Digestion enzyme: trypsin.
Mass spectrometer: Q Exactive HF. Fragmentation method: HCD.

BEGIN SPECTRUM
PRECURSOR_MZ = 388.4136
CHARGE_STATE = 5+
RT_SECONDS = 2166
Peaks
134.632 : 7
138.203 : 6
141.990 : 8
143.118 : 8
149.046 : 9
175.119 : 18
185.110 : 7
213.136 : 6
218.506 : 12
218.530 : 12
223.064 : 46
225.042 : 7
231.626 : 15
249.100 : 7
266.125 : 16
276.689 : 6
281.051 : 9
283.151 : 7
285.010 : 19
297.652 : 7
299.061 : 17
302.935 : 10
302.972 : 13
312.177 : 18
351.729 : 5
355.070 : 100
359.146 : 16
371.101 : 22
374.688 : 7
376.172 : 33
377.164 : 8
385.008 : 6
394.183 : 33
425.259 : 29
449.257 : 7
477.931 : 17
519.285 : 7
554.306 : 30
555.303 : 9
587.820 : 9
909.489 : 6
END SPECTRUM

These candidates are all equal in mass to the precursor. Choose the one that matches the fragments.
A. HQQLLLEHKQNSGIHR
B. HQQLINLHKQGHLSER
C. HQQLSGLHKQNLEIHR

Answer: C (HQQLSGLHKQNLEIHR). Tally of matched b and y ions: 7 for A, 4 for B and 11 for C.

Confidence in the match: high, 99%
Peak assignments: 376.172 b3-H2O; 394.183 b3; 554.306 y4; 425.259 y3; 312.177 y2; 175.119 y1; 477.931 y12+++; 266.125 b2; 587.820 y9++; 377.164 b3-NH3; 249.100 b2-NH3; 297.652 b5++; 385.008 parent-NH3^5; 213.136 y3++; 909.489 y7